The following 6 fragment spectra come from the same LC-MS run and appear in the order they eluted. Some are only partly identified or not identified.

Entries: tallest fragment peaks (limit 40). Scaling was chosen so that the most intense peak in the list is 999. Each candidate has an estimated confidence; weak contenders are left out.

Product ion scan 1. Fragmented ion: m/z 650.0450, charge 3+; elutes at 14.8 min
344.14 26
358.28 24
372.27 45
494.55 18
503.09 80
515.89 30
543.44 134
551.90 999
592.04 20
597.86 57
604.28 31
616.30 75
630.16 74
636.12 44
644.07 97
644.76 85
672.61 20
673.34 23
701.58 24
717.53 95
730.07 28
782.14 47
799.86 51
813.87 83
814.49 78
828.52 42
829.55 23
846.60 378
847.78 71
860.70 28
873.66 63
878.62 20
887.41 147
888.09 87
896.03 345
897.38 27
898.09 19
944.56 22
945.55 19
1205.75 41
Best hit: (tmt)-RK(tmt)PFDEIGGPAFR 0.99
Error: +1.8 ppm
Matched intensity: 64%
Bonds covered: 9 of 12
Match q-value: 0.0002
Peaks accounted for: 358.28 is a1, 543.44 is b11^3, 551.90 is b5^2, 604.28 is y6, 644.07 is p-H2O^3, 673.34 is b7^2, 701.58 is b8^2, 717.53 is y7, 730.07 is b9^2, 782.14 is y12^2, 813.87 is b11^2, 828.52 is y8-H2O, 846.60 is y8, 847.78 is y8 iso1, 878.62 is b12-H2O^2, 887.41 is b12^2, 944.56 is y9-NH3, 1205.75 is y11

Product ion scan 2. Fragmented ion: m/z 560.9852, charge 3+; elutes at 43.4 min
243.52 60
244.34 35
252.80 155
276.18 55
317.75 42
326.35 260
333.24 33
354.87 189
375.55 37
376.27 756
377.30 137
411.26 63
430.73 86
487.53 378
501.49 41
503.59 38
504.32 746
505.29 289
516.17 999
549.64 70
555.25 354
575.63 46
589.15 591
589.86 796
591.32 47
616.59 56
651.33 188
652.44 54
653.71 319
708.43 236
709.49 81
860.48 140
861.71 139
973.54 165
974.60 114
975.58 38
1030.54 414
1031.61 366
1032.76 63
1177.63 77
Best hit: (tmt)-C(cam)ILEDLGFQK(tmt) 0.99
Error: +0.9 ppm
Matched intensity: 71%
Bonds covered: 5 of 9
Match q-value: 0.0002
Peaks accounted for: 252.80 is y2^2, 326.35 is y3^2, 354.87 is y4^2, 376.27 is y1, 377.30 is y1 iso1, 411.26 is y5^2, 430.73 is b5^2, 487.53 is b6^2, 504.32 is y2, 505.29 is y2 iso1, 516.17 is b7^2, 555.25 is p-H2O^3, 651.33 is y3, 652.44 is y3 iso1, 653.71 is b9^2, 708.43 is y4, 709.49 is y4 iso1, 860.48 is b5, 973.54 is b6, 974.60 is b6 iso1, 1030.54 is b7, 1177.63 is b8

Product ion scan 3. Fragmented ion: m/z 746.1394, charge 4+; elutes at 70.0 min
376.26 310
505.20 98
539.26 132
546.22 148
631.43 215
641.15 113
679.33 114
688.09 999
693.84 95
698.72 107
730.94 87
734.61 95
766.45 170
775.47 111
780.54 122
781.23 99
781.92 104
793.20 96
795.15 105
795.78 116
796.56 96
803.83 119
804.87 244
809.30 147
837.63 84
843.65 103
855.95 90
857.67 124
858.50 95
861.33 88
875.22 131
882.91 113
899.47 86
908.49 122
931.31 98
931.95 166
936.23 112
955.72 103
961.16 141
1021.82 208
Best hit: (tmt)-DDQFLLDGQLLPDNFIAAC(cam)TEK(tmt) 0.90
Error: +0.9 ppm
Matched intensity: 30%
Bonds covered: 6 of 21
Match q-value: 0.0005
Peaks accounted for: 376.26 is y1, 505.20 is y2, 688.09 is b10^2, 766.45 is y4, 793.20 is b12^2, 908.49 is y6

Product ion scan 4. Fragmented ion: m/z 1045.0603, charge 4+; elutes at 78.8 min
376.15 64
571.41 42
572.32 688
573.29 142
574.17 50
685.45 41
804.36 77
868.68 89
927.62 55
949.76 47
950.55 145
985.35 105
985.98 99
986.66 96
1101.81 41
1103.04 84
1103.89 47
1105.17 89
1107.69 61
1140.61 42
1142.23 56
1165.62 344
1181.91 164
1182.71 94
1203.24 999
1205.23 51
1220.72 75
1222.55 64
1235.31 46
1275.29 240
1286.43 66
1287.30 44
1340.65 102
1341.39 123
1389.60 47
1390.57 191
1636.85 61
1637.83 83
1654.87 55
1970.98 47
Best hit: (tmt)-YTLNDTGLLGDDVEYAPLTVSVIVQDEGVDAIPVK(tmt) 0.60
Peaks accounted for: 376.15 is y1, 572.32 is y3, 573.29 is y3 iso1, 685.45 is y4, 868.68 is b14^2, 985.35 is b16^2, 1107.69 is b8, 1140.61 is y20^2, 1181.91 is b20-H2O^2, 1220.72 is b9, 1286.43 is y22^2, 1340.65 is b23^2, 1389.60 is b24^2

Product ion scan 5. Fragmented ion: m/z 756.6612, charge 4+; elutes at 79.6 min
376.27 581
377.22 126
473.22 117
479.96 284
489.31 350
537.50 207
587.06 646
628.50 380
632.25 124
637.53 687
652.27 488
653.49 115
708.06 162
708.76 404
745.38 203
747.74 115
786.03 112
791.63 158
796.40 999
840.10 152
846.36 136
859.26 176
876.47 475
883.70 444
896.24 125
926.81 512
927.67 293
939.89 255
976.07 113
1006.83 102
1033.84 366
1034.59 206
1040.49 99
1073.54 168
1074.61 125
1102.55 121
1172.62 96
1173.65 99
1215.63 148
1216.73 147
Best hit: (tmt)-EGDTINVDVTC(cam)PGATLALAMIYLK(tmt) 0.99
Error: +1.1 ppm
Matched intensity: 54%
Bonds covered: 12 of 23
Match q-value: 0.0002
Peaks accounted for: 376.27 is y1, 377.22 is y1 iso1, 489.31 is y2, 632.25 is b4, 637.53 is b10^2, 652.27 is y3, 745.38 is b5, 747.74 is y12^2, 796.40 is y13^2, 859.26 is b6, 876.47 is y14^2, 926.81 is y15^2, 976.07 is y16^2, 1033.84 is y17^2, 1073.54 is b8, 1074.61 is b8 iso1, 1172.62 is b9

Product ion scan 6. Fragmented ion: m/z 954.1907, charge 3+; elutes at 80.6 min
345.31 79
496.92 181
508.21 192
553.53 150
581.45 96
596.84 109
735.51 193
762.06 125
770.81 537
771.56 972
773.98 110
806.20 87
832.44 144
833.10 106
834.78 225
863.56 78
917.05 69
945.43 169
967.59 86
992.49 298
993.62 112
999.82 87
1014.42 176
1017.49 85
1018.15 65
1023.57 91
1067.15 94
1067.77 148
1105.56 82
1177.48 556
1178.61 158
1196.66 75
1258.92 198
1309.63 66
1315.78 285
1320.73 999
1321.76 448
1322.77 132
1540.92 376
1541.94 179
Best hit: (tmt)-FFGPNAEISQPPALSQLVNLYLGR 0.90
Error: +0.6 ppm
Matched intensity: 65%
Bonds covered: 10 of 23
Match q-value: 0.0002
Peaks accounted for: 345.31 is y3, 496.92 is b7^2, 508.21 is y4, 553.53 is b8^2 or a3, 581.45 is b3, 596.84 is b9^2, 735.51 is y6, 762.06 is y14-H2O^2, 770.81 is y14^2, 834.78 is y15^2 or y7, 863.56 is b6, 992.49 is b7, 993.62 is b7 iso1, 999.82 is y18^2, 1014.42 is b17^2, 1105.56 is b8, 1177.48 is b20^2, 1258.92 is b21^2, 1320.73 is b10, 1321.76 is b10 iso1, 1540.92 is y14, 1541.94 is y14 iso1

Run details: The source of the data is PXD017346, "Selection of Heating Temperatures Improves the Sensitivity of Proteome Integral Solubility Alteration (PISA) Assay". Source organism: Homo sapiens. Sample details: material: cell line lysate. Proteins were subjected to digestion with trypsin. Peptides were fragmented with CID and the spectra were recorded on Orbitrap Fusion. Low-resolution MS/MS; allow 0.5 m/z on fragment masses.